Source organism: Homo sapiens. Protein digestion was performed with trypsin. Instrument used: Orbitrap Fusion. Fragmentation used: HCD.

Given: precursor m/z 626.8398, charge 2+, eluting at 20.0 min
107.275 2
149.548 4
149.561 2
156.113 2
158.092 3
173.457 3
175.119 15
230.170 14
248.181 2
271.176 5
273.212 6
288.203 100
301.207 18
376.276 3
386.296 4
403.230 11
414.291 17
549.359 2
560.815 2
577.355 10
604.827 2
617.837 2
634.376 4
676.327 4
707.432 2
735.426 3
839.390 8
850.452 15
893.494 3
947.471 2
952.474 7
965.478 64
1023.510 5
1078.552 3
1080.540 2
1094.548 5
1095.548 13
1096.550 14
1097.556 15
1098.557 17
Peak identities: 288.203 (y2) | 965.478 (b7) | 301.207 (b1) | 414.291 (b2) | 175.119 (y1) | 850.452 (b6) | 230.170 (tag ion) | 403.230 (y3) | 577.355 (b3) | 839.390 (y7) | 952.474 (y8) | 273.212 (a1) | 271.176 (y2-17) | 634.376 (b4) | 386.296 (a2) | 676.327 (y6) | 735.426 (b5) | 1078.552 (b8) | 158.092 (y1-17) | 617.837 (precursor-18(2+)) | 549.359 (a3) | 947.471 (b7-18) | 707.432 (a5)
Match: (tmt)-AIYGTDDLR (prob. 99%)
Intensity explained: 77%
Bonds covered: 8 of 8
Protein's organism: Homo sapiens
Observed mass: 1251.665 Da